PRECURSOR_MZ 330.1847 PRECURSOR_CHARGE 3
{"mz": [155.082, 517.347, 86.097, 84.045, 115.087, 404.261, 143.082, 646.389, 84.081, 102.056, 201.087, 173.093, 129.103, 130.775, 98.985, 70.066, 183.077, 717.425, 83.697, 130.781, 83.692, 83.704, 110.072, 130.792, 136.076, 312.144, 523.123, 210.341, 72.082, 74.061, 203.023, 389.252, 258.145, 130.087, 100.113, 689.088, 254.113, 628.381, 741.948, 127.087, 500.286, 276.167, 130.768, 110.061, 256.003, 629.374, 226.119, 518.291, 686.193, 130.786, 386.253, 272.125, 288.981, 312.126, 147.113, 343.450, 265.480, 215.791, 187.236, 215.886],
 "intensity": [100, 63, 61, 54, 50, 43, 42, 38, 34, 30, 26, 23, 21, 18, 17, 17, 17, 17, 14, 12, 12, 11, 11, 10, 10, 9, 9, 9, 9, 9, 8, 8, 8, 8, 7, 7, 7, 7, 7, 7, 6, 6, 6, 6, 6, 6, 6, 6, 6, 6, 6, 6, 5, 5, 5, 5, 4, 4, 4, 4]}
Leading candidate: EAAAEITRK (99%)
Molecular formula: C41H73N13O15
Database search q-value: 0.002
Protein: Nucleolar protein 56 (NOP56, O00567)
Position in protein: 430-438
Protein's organism: Homo sapiens
Order taken from the database: E1-A2, T7-R8
Interpreted peaks: 147.11 [y1] | 74.06 [y1++] | 404.26 [y3] | 517.35 [y4] | 646.39 [y5] | 717.43 [y6] | 201.09 [b2] | 272.13 [b3] | 129.10 [y1-H2O] | 130.09 [y1-NH3] | 386.25 [y3-H2O] | 628.38 [y5-H2O] | 183.08 [b2-H2O] | 254.11 [b3-H2O] | 102.06 [a1] | 173.09 [a2] | 500.29 [internal EITR] | 84.05 [Imm-E-H2O] | 84.08 [Imm-K-NH3] | 86.10 [Imm-L/I]

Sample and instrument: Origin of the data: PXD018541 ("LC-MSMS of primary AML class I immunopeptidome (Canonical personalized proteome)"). The sample was prepared from Homo sapiens. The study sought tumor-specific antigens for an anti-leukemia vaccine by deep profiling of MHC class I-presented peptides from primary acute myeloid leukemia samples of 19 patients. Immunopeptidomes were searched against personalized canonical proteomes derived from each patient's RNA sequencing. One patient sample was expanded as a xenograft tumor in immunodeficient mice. About 98 million thawed leukemic blasts were snap-frozen. MHC class I peptides were immunopurified and analysed by label-free LC-MS/MS on a Q Exactive HF, mostly in two technical replicates per sample. The peptides were analyzed without enzymatic digestion. Data acquired on Q Exactive HF.